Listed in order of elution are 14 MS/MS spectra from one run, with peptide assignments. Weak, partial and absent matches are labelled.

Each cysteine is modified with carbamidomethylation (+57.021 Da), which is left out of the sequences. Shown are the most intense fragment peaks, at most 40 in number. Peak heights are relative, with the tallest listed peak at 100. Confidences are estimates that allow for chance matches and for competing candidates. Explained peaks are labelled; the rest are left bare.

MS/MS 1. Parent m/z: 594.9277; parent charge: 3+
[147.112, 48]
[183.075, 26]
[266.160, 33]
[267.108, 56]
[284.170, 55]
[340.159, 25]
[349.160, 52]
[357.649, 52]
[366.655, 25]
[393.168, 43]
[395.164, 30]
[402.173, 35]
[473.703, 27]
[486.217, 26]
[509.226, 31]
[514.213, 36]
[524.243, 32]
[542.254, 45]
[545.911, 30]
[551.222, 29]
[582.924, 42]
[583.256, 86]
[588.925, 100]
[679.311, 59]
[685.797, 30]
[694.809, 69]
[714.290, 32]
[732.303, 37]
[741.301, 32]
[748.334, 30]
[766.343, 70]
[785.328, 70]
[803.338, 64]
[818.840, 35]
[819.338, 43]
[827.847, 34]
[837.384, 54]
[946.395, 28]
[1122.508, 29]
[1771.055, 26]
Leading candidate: no confident match

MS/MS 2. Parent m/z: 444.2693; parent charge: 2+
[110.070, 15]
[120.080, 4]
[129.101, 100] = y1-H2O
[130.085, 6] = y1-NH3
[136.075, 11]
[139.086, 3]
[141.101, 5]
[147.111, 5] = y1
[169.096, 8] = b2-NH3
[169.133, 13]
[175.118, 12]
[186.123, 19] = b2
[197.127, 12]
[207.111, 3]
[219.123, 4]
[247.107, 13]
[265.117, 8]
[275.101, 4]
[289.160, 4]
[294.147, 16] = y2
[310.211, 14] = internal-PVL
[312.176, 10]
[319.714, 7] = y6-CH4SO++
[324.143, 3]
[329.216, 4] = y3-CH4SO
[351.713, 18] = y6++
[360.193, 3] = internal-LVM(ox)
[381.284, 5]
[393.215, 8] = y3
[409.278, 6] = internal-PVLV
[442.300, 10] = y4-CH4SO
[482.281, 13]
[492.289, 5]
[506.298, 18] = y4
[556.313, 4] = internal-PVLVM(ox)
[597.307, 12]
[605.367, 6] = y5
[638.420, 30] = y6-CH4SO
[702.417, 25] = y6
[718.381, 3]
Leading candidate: GKPVLVM(ox)K - 0.98
Bonds covered: 6 of 7
Order taken from the database: G1-K2

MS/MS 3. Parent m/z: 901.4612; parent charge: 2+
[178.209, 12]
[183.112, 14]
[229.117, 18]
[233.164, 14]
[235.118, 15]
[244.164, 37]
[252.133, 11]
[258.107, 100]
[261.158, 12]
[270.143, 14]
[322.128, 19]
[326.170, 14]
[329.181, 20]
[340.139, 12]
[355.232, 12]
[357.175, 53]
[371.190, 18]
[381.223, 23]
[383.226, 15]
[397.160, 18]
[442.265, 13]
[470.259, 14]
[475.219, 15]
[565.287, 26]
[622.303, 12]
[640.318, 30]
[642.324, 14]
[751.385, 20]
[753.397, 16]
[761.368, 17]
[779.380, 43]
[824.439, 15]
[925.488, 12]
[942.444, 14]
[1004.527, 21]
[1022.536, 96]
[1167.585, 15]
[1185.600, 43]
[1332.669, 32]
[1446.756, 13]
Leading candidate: unassigned

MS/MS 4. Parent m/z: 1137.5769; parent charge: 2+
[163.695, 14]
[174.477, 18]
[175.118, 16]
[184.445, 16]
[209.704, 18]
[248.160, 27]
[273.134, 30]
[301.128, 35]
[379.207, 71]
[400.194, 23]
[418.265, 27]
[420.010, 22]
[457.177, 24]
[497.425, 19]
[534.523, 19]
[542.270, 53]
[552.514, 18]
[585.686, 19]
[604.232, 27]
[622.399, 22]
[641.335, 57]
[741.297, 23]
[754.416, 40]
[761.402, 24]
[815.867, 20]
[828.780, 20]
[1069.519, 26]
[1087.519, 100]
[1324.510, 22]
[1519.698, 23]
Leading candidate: not identified

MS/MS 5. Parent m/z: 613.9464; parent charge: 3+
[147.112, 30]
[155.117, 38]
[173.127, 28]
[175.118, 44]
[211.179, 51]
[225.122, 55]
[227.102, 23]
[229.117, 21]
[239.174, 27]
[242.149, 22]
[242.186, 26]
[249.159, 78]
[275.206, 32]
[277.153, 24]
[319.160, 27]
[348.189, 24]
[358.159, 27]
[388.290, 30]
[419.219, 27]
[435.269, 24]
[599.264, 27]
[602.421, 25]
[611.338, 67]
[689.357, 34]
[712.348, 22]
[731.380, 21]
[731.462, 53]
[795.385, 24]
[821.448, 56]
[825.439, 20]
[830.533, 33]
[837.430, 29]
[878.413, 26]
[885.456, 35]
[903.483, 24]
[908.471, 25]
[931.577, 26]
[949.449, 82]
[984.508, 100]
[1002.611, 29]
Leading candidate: unidentified

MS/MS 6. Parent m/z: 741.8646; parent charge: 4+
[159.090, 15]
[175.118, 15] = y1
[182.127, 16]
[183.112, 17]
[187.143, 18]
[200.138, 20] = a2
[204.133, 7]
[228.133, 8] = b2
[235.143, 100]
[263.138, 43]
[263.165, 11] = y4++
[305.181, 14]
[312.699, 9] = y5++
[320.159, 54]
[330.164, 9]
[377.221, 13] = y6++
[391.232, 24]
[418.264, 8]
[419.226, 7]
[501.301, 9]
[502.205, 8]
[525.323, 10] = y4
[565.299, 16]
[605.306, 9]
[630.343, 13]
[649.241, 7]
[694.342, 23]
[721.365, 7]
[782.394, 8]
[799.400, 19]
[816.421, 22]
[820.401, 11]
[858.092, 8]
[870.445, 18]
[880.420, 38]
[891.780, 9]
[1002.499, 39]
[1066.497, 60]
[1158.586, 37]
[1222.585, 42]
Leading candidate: QVTIDSLAEADRVFSM(ox)LM(ox)GDEVPPRR - 0.60; alternatively none of these - 0.40

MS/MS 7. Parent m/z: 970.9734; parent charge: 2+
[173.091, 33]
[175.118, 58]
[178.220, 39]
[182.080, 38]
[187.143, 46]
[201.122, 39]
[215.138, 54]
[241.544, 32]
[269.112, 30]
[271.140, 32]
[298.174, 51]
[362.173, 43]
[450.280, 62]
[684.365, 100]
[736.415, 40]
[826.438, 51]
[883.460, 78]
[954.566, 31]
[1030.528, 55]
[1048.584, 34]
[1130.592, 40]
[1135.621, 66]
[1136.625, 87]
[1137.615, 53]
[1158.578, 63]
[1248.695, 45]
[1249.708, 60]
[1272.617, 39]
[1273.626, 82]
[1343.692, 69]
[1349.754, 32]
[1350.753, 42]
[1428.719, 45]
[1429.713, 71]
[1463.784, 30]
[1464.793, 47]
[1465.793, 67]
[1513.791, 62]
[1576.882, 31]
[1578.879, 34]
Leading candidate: no confident match

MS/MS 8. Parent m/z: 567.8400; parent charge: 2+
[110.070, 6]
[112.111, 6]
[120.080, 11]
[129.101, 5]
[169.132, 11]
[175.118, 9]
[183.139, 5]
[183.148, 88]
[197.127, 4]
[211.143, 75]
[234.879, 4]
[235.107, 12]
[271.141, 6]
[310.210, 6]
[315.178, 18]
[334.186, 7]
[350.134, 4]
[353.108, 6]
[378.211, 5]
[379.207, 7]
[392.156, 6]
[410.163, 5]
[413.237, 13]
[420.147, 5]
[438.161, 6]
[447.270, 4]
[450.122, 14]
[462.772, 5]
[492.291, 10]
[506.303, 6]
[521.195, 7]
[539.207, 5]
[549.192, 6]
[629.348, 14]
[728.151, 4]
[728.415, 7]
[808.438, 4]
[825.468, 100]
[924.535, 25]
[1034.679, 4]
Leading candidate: no confident match

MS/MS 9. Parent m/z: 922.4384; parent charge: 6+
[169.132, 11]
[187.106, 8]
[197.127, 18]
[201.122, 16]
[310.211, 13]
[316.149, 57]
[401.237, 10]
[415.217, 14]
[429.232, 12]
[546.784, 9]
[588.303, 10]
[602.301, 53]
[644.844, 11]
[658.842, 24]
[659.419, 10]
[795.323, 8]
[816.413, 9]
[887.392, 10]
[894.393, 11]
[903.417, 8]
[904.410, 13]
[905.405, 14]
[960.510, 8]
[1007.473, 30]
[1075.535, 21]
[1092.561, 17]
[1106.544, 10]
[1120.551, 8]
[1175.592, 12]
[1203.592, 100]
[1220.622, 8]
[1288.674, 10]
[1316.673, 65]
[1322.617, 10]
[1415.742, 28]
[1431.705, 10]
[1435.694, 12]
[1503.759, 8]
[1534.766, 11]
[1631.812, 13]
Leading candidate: unassigned

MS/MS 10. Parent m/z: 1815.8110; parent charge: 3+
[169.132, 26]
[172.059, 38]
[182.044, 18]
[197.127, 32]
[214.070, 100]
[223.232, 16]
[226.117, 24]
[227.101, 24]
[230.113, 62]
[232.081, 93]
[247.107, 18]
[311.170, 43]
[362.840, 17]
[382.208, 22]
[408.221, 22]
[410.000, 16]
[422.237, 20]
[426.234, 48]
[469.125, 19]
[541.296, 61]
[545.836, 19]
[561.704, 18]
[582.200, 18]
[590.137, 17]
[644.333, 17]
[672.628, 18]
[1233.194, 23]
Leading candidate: not identified

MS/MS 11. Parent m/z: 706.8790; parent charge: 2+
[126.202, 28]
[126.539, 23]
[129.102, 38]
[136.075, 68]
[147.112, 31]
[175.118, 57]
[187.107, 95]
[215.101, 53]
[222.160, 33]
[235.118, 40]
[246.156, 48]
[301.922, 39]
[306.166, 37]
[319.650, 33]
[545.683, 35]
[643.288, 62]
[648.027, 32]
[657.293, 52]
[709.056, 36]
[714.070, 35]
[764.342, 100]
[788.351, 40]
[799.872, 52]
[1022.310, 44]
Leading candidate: no peptide assigned

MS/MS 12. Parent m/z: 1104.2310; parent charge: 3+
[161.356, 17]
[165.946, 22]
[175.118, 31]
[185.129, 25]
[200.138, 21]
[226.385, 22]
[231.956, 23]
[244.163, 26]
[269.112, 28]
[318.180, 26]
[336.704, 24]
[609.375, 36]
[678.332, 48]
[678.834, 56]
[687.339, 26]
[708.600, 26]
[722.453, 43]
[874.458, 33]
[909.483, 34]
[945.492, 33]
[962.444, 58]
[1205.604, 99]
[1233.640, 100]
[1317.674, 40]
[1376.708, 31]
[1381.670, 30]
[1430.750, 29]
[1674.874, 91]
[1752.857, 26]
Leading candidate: unidentified

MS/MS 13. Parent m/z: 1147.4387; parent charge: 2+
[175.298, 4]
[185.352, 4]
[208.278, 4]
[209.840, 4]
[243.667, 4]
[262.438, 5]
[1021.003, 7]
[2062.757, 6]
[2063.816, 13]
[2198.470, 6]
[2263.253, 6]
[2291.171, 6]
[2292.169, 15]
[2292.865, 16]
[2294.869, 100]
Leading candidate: no peptide assigned

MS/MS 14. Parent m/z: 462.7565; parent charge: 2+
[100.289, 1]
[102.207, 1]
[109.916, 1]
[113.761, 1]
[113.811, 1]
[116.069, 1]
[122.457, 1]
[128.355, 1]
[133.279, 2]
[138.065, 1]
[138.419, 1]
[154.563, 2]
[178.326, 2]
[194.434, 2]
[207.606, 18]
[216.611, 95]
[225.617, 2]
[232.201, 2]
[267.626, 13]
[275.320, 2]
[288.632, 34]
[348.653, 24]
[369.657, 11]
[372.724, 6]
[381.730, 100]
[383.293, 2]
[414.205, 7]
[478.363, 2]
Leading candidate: unassigned

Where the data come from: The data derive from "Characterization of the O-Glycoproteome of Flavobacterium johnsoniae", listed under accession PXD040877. The sample was sourced from Flavobacterium johnsoniae UW101. Recorded for this sample: strain: UW101; material: soluble fraction; extract: SDS-PAGE gel bands, trypsin digest. The proteins had been digested by trypsin. Instrument: Orbitrap Fusion Lumos.